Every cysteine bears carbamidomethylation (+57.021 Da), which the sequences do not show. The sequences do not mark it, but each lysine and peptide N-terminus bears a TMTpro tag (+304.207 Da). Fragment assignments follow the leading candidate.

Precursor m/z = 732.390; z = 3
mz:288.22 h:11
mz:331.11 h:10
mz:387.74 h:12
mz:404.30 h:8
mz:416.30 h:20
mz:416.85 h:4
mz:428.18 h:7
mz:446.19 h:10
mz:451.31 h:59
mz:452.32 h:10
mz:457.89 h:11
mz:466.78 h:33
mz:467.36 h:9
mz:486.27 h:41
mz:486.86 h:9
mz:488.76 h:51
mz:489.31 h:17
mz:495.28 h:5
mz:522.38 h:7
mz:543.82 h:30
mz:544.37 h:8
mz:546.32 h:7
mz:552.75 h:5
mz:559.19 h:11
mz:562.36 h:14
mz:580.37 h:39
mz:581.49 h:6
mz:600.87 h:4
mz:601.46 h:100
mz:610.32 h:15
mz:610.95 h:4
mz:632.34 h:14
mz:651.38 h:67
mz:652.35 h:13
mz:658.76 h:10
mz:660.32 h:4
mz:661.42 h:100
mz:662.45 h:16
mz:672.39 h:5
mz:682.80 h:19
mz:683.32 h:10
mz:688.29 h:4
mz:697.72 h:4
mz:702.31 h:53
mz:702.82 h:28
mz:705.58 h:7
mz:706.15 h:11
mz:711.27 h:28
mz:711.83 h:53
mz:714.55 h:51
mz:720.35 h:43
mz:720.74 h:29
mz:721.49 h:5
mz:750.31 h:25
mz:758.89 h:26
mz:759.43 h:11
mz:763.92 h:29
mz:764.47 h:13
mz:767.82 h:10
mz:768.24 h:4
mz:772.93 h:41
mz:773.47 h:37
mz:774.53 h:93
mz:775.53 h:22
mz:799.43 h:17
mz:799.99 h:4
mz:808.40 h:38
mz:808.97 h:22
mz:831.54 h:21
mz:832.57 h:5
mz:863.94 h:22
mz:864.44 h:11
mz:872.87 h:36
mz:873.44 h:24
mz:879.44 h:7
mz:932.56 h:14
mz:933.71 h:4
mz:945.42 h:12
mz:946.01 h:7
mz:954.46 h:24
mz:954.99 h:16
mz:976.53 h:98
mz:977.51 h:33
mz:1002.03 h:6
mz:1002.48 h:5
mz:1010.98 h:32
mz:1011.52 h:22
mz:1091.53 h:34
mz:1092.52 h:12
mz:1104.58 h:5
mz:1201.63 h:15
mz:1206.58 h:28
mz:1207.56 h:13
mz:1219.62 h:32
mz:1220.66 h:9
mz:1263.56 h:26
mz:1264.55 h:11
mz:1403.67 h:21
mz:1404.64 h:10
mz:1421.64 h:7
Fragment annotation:
b10-H2O++	601.46
b4	661.42
y8	976.53
b5	774.53
y5	651.38
y3	451.31
b12-H2O++	714.55
y8++	488.76
b13++	772.93
y4	580.37
b14++	808.40
b15++	872.87
y9	1091.53
y8 M+1	977.51
b10	1219.62
b17++	1010.98
b9-H2O++	543.82
b13-H2O++	763.92
y13++	711.27
y10	1206.58
y14-H2O++	758.89
y11	1263.56
y6	750.31
b16++	954.46
b5 M+1	775.53
b15-H2O++	863.94
b6	831.54
y13-H2O	1403.67
y12++	682.80
b14-H2O++	799.43
b4 M+1	662.45
b10++	610.32
b10-H2O	1201.63
y11++	632.34
b7	932.56
b3	562.36
y10 M+1	1207.56
y5 M+1	652.35
y9 M+1	1092.52
y2	288.22
y11 M+1	1264.55
y3 M+1	452.32
b11++	658.76
y14++	767.82
y13-H2O M+1	1404.64
b10 M+1	1220.66
b1	404.30
y9++	546.32
y7	879.44
y13	1421.64
b17-H2O++	1002.03
y4 M+1	581.49
b8++	495.28
b9++	552.75
b6 M+1	832.57
b9	1104.58
b7 M+1	933.71
Candidate peptides:
* VSAVLGTGDDPEVAEYLR	99%
PTMs: only the fixed ones | Molecular formula: C90[13C]7H156N22[15N]2O33 | Calculated monoisotopic mass: 2194.1442 Da | Explained intensity: 69% | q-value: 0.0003 | Protein's organism: Streptomyces formicae | Order taken from the database: S2-A3

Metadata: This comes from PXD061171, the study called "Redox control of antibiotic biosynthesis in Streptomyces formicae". Organism: Streptomyces formicae. Sample conditions: material: whole-cell biomass; medium: SFM agar; time: 5 days growth. Protein cleavage by trypsin. Recorded with CID fragmentation (instrument: Orbitrap Eclipse). Fragment tolerance: 0.5 m/z.